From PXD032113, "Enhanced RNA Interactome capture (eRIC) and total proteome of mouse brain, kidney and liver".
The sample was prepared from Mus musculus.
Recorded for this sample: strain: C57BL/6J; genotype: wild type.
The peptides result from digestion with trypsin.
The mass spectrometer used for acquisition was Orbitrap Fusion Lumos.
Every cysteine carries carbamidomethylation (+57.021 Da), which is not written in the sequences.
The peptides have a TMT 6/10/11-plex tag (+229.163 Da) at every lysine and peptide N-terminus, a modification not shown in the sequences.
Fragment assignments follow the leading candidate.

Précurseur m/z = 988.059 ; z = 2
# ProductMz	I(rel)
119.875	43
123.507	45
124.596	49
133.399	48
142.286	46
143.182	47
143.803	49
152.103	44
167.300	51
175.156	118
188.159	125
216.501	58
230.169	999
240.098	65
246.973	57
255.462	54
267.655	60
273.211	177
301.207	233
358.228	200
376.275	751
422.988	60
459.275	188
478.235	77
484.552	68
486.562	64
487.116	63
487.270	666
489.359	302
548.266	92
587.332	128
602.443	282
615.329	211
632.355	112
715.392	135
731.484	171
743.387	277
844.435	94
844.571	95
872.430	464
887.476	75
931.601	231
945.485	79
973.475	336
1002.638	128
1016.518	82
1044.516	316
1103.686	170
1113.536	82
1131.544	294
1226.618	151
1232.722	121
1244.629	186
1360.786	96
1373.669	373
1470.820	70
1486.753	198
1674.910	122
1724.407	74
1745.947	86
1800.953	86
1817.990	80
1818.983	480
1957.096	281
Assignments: y1+ +K = 376.275 | y2+ +L = 489.359 | y3+ +L = 602.443 | y4+ +E = 731.484 | y5+ +L = 844.571 | y6+ +S = 931.601 | y7+ +A = 1002.638 | y8+ +T = 1103.686 | y9+ +E = 1232.722 | y10+ +Q = 1360.786 | y13+ +GEQ = 1674.910 | b1+ +A = 301.207 | b2+ +G = 358.228 | b3+ +E = 487.270 | b4+ +Q = 615.329 | b5+ +Q = 743.387 | b6+ +E = 872.430 | b7+ +T = 973.475 | b8+ +A = 1044.516 | b9+ +S = 1131.544 | b10+ +L = 1244.629 | b11+ +E = 1373.669 | b12+ +L = 1486.753 | b9-H2O+ = 1113.536 | b10-H2O+ = 1226.618 | a1+ = 273.211 | a3+ = 459.275 | a4+ = 587.332 | a5+ = 715.392 | a6+ = 844.435 | a7+ = 945.485 | a8+ = 1016.518 | tag ion = 230.169
Proposed peptide: AGEQQETASLELLK
Probability: 99%
Not ruled out: none close
Modifications: only the fixed ones | Molecular formula: C80[13C]8H149N19[15N]2O29 | Calculated monoisotopic mass: 1974.1039 Da | Bonds covered: 13 of 13 | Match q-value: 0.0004 | From protein: Nuclear mitotic apparatus protein 1 (Numa1, E9Q7G0) | Location: 913-926 | Protein's organism: Mus musculus | Stretches of unproven order: none